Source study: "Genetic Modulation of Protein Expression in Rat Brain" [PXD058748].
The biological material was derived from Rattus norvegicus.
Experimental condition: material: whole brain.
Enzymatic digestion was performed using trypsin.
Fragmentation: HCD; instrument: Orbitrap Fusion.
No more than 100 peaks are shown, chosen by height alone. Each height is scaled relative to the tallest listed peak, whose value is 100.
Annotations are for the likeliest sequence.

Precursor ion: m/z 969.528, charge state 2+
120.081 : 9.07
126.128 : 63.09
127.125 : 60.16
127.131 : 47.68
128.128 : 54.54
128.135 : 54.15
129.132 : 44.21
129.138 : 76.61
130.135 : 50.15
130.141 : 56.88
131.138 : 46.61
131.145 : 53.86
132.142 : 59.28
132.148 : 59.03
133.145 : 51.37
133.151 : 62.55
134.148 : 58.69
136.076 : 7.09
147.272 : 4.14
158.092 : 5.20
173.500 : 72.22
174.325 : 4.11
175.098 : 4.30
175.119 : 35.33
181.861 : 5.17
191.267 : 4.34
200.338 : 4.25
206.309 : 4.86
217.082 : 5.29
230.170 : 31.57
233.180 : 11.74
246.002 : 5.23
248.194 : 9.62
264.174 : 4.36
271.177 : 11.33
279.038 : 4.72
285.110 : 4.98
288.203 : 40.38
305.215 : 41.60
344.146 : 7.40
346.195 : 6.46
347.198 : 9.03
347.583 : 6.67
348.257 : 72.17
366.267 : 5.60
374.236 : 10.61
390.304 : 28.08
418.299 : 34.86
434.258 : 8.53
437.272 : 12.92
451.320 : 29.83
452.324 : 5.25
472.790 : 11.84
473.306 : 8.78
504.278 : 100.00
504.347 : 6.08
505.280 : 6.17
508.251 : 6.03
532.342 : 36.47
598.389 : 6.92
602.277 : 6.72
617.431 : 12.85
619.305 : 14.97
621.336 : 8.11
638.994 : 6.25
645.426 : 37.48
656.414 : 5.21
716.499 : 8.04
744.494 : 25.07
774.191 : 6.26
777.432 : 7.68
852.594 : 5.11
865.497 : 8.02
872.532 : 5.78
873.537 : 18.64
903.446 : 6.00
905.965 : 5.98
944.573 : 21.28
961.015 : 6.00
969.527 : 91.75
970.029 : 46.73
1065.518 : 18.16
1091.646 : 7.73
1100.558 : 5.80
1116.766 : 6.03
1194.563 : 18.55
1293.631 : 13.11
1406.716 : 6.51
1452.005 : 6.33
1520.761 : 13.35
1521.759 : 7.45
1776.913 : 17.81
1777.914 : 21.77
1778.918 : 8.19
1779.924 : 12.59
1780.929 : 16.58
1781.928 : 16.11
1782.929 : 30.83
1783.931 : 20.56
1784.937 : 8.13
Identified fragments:
m/z 175.12: y1 +R
m/z 288.20: y2 +L
m/z 504.28: y4 +SE
m/z 619.31: y5 +D
m/z 1065.52: y9
m/z 1194.56: y10 +E
m/z 1293.63: y11 +V
m/z 1406.72: y12 +L
m/z 1520.76: y13 +N
m/z 418.30: b1 +(+304.21)-L
m/z 532.34: b2 +N
m/z 645.43: b3 +L
m/z 744.49: b4 +V
m/z 873.54: b5 +E
m/z 944.57: b6 +A
m/z 1091.65: b7 +F
m/z 158.09: y1-NH3
m/z 271.18: y2-NH3
m/z 602.28: y5-NH3
m/z 390.30: a1
m/z 504.35: a2
m/z 617.43: a3
m/z 716.50: a4
m/z 961.02: prec-NH3²⁺
m/z 969.53: prec²⁺
m/z 217.08: internal-SE
m/z 344.15: internal-VED
m/z 120.08: imm F
m/z 305.22: intact tag
m/z 126.13: tag reporter
m/z 127.13: tag reporter
m/z 127.13: tag reporter
m/z 128.13: tag reporter
m/z 128.14: tag reporter
m/z 129.13: tag reporter
m/z 129.14: tag reporter
m/z 130.14: tag reporter
m/z 130.14: tag reporter
m/z 131.14: tag reporter
m/z 131.15: tag reporter
m/z 132.14: tag reporter
m/z 132.15: tag reporter
m/z 133.15: tag reporter
m/z 133.15: tag reporter
m/z 134.15: tag reporter
m/z 505.28: y4 iso1
m/z 970.03: prec²⁺ iso1
m/z 1521.76: y13 iso1
Best candidate: (+304.21)-LNLVEAFVEDSELR (confidence 0.99)
Formula: C80[13C]7H141N19[15N]2O28
Matched intensity: 73%
Backbone bonds with an ion: 11 of 13
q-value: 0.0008
Source protein: DNA mismatch repair protein Msh2 (Msh2, P54275)
Location: 360-373
Protein's organism: Rattus norvegicus
Neutral mass: 1937.041 Da
Stretches of unproven order: V8-E9, S11-E12